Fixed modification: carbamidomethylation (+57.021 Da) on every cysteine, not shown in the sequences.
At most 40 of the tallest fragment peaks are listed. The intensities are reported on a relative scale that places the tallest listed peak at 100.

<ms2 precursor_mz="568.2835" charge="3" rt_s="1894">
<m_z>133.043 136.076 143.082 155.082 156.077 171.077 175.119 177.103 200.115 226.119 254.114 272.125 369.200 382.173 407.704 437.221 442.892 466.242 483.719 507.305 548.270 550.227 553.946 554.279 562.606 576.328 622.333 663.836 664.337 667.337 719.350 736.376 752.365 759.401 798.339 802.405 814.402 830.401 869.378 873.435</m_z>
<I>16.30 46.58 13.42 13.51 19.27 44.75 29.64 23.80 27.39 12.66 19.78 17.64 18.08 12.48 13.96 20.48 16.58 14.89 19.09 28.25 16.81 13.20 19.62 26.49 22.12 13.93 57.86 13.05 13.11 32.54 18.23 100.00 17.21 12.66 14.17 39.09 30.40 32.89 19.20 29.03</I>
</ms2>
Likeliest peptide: [+43.0058]-RPPLCYHNGVQYR
Estimated confidence: fairly confident, 85%
Lower-ranked matches: none of these [doubtful, 15%]
Mods: carbamylation on the N-terminus; Elemental formula: C74H111N25O20S; Matched intensity: 55%; Bond coverage: 8 of 12; Protein: Thrombospondin-1 (THBS1, P07996); Location: 314-326; Species: Homo sapiens; Order not shown by the fragments: P2-L4, G9-V10, Q11-Y12
Fragment annotation: 175.119 y1; 466.242 y3; 622.333 y5; 736.376 y6; 873.435 y7; 437.221 y7 2+; 752.365 y12 2+; 200.115 b1; 507.305 b4; 667.337 b5; 830.401 b6; 719.350 y6-NH3; 802.405 a6; 562.606 parent-NH3 3+; 133.043 imm(C(cam)); 136.076 imm(Y)

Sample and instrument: The sample material stems from Homo sapiens. Sample conditions: material: annulus fibrosus; clinical group: adolescent idiopathic scoliosis (young, non-degenerated); treatment: ex vivo explant culture with heavy arginine and lysine in hypoxia (1% oxygen); time: 7 days; medium: arginine- and lysine-free alpha-MEM with 10% dialysed FBS, Arg6 and Lys4. Proteins were cut into peptides with trypsin. The peptide ions were fragmented by HCD; the mass spectrometer was Orbitrap Fusion Lumos.